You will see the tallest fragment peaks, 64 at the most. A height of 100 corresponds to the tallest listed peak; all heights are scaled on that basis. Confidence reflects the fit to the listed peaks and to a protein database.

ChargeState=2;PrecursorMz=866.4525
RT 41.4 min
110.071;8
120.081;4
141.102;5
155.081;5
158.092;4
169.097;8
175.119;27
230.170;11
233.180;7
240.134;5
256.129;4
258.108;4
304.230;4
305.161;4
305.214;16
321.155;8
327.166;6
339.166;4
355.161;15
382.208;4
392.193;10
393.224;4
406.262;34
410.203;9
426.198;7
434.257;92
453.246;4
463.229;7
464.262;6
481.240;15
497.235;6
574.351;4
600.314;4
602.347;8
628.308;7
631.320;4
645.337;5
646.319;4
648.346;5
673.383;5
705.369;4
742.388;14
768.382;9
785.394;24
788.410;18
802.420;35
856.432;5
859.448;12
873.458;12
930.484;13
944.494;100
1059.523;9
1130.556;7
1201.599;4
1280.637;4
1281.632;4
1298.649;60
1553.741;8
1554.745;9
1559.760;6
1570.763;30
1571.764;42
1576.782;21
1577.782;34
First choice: (+304.21)-EPAADAAPGPSAAFR, 0.99
PTMs: a TMTpro tag on the N-terminus; Chemical formula: C70[13C]7H119N19[15N]2O24; Mass error: -0.5 ppm; Cleavages seen: 12 of 14; From protein: General transcription factor 3C polypeptide 4 (GTF3C4, Q9UKN8); Neutral mass: 1730.890 Da; Residues whose order the peaks leave open: P10-S11, A13-F14
Peak labels: 175.119 = y1; 393.224 = y3; 464.262 = y4; 648.346 = y6; 705.369 = y7; 802.420 = y8; 873.458 = y9; 944.494 = y10; 1059.523 = y11; 1130.556 = y12; 1201.599 = y13; 1298.649 = y14; 434.257 = b1; 602.347 = b3; 673.383 = b4; 788.410 = b5; 859.448 = b6; 930.484 = b7; 158.092 = y1-17; 305.161 = y2-17; 631.320 = y6-17; 785.394 = y8-17; 856.432 = y9-17; 1280.637 = y14-18; 1281.632 = y14-17; 406.262 = a1; 574.351 = a3; 141.102 = int. PA-28; 155.081 = int. PG; 169.097 = int. PA; 240.134 = int. PAA; 256.129 = int. PSA; 258.108 = int. AAD; 327.166 = int. PSAA; 339.166 = int. PGPS; 355.161 = int. PAAD; 410.203 = int. PGPSA; 426.198 = int. PAADA; 481.240 = int. PGPSAA; 497.235 = int. PAADAA; 120.081 = imm F; 305.214 = cleaved tag

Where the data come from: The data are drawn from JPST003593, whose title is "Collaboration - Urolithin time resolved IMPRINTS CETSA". The analysed material came from Homo sapiens. Time-resolved IMPRINTS-CETSA was used to profile changes in protein thermal stability and abundance in HEK293 cells treated with urolithin. Cells from three biological replicates treated with DMSO or urolithin for 30 min, 2 h, 6 h and 12 h were heated and multiplexed with TMT16 labels, and each multiplex was fractionated before LC-MS. Conditions of this sample: strain: HEK293; material: cells; fraction: 2. Digested with trypsin. Spectra were acquired by HCD fragmentation; the instrument was Q Exactive.